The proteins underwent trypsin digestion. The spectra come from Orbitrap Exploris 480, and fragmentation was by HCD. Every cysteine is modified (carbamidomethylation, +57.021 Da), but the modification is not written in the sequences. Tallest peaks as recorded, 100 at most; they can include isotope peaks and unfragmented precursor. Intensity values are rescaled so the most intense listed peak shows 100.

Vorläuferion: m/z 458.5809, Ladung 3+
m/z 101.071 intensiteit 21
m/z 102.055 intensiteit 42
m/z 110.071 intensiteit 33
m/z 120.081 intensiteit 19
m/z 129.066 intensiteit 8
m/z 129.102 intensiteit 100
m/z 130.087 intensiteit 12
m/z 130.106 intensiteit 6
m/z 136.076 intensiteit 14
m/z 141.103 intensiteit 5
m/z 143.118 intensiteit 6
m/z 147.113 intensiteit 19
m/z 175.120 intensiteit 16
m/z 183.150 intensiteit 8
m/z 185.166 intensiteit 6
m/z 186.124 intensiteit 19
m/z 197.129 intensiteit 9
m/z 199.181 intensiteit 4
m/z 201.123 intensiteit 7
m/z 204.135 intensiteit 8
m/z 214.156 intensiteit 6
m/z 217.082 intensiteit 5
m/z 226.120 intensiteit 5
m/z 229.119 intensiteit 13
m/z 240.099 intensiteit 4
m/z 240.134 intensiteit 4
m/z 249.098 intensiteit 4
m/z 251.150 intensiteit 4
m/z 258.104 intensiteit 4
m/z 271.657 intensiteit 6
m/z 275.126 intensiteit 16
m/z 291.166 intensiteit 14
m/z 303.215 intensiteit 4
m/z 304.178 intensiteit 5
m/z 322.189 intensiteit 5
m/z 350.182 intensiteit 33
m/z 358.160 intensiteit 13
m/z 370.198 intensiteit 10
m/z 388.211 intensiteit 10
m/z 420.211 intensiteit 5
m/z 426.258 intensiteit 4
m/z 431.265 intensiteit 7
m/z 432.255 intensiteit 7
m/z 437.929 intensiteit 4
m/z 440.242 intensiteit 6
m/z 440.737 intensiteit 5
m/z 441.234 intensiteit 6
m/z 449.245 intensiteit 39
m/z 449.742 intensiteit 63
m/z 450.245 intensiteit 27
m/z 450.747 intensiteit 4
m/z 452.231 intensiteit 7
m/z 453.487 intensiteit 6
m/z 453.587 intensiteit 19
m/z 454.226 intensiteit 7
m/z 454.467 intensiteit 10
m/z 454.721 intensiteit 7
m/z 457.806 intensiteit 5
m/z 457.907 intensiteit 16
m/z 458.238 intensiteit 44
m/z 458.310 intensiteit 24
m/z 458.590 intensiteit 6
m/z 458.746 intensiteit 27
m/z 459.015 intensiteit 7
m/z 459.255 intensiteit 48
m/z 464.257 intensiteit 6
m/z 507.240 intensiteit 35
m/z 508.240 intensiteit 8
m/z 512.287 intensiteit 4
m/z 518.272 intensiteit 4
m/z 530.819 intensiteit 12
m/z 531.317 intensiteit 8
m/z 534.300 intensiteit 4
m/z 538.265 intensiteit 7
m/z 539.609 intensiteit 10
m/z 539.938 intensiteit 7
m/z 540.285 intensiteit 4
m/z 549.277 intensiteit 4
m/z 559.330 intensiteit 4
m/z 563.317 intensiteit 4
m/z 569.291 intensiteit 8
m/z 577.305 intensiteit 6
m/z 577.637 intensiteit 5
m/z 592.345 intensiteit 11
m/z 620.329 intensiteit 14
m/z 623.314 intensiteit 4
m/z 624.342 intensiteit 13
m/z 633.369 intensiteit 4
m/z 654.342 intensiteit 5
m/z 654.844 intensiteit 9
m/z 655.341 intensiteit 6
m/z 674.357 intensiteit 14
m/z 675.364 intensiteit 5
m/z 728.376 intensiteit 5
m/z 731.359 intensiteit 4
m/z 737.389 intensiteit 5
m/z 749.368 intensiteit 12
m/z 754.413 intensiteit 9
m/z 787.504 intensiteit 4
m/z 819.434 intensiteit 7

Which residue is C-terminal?
Lysine, i.e. K.

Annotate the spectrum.
147.113 (y1 +K) | 204.135 (y2 +G) | 291.166 (y3 +S) | 420.211 (y4 +E) | 507.240 (y5 +S) | 620.329 (y6 +I) | 749.368 (y7 +E) | 186.124 (b2 +GK) | 754.413 (b7) | 129.102 (y1-H2O) | 130.087 (y1-NH3) | 731.359 (y7-H2O) | 304.178 (b6-H2O^2) | 737.389 (b7-NH3) | 101.071 (immonium Q) | 102.055 (immonium E) | 130.106 (y1-H2O 13C) | 508.240 (y5 13C)

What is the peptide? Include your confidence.
GKPLTQEISESGK
Estimated confidence: 99%

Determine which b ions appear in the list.
b2 and b7.